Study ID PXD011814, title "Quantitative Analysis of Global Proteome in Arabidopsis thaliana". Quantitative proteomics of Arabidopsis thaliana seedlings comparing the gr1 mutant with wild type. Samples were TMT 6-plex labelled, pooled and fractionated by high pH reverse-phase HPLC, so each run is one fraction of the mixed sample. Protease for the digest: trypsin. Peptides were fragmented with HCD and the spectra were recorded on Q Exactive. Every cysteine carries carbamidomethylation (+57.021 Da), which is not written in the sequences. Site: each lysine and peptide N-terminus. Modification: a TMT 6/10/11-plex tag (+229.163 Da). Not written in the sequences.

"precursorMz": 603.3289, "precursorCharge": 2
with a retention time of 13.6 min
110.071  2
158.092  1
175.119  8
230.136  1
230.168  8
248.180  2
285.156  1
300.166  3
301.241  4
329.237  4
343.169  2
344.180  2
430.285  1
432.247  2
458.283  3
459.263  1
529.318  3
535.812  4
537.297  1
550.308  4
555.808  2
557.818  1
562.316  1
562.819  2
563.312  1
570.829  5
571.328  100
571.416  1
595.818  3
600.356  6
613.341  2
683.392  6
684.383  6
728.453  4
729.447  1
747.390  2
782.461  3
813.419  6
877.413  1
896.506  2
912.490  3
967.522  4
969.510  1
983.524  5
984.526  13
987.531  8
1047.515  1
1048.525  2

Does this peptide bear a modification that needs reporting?
Yes, the following: oxidation on M5.

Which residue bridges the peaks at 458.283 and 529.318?
Difference 71.035, in line with alanine (A) (residue mass 71.037).

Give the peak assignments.
y1 +R	175.12
y4 +VNA	459.26
y4(2+)	230.14
y8	877.41
b1 +V	329.24
b2 +E	458.28
b3 +A	529.32
b4 +A	600.36
b5 +M(ox)	747.39
y1-NH3	158.09
y3-NH3	343.17
y6-CH4SO	613.34
y7-CH4SO	684.38
y8-CH4SO	813.42
b5-CH4SO	683.39
b6-CH4SO	782.46
b7-CH4SO	896.51
a1	301.24
a2	430.29
p-CH4SO(2+)	571.33
intact tag	230.17

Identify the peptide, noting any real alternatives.
VEAAM(ox)VNAR
Est. probability: 99%

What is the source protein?
NADH dehydrogenase [ubiquinone] iron-sulfur protein 1, mitochondrial (EMB1467, Q9FGI6), residues 449 to 457 (other genes whose proteins hold it: 5).

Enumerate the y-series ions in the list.
y1, y4 and y8.

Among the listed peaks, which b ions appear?
b1, b2, b3, b4 and b5.

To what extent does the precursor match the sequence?
Theory gives m/z 603.3291; the error is then -0.4 ppm.